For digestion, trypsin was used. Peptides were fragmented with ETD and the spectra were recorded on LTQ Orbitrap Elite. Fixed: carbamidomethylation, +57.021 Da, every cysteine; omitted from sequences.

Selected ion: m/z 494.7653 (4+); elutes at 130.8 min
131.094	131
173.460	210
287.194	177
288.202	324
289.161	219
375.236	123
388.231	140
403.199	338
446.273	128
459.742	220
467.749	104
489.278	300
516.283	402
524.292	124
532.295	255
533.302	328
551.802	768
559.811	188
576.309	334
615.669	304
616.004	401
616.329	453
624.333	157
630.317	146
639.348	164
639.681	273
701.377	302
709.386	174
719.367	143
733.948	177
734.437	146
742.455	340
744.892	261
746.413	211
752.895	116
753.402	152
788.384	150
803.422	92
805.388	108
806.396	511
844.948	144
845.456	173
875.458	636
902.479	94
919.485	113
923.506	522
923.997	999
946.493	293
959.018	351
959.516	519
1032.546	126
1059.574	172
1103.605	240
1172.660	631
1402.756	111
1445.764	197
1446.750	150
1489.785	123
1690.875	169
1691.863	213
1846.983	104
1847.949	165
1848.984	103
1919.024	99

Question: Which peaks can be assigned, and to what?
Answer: 131.09 = z1 +K, 287.19 = z2 +R, 532.30 = z5 +SAS, 805.39 = z8 +SAD, 403.20 = z8++, 459.74 = z9++ +L, 516.28 = z10++ +L, 551.80 = z11++ +A, 616.33 = z12++ +E, 701.38 = z14++ +AV, 744.89 = z15++ +S, 844.95 = z17++ +VT, 615.67 = z18+++ +R, 289.16 = c2 +DR, 388.23 = c3 +V, 489.28 = c4 +T, 576.31 = c5 +S, 746.41 = c7 +AV, 875.46 = c8 +E, 946.49 = c9 +A, 1059.57 = c10 +L, 1172.66 = c11 +L, 1445.76 = c14 +SAD, 1690.88 = c17 +SAS, 288.20 = z2+H, 375.24 = z3+H, 446.27 = z4+H, 533.30 = z5+H, 719.37 = z7+H, 806.40 = z8+H, 919.49 = z9+H, 1103.61 = z11+H, 1402.76 = z14+H, 1489.79 = z15+H, 616.00 = z18+++ isotope, 845.46 = z17++ isotope

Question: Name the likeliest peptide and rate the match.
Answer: DRVTSAVEALLSADSASRK 99%

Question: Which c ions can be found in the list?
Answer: c2, c3, c4, c5, c7, c8, c9, c10, c11, c14 and c17.

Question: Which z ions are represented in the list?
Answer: z1, z2, z5, z8, z9, z10, z11, z12, z14, z15, z17 and z18.

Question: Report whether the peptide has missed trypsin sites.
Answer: The enzyme failed to cut after R2 and R18, giving a count of 2.

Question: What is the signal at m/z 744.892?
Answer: The signal at m/z 744.892 is annotated z15++: the last 15 residues (SAVEALLSADSASRK), charge 2+.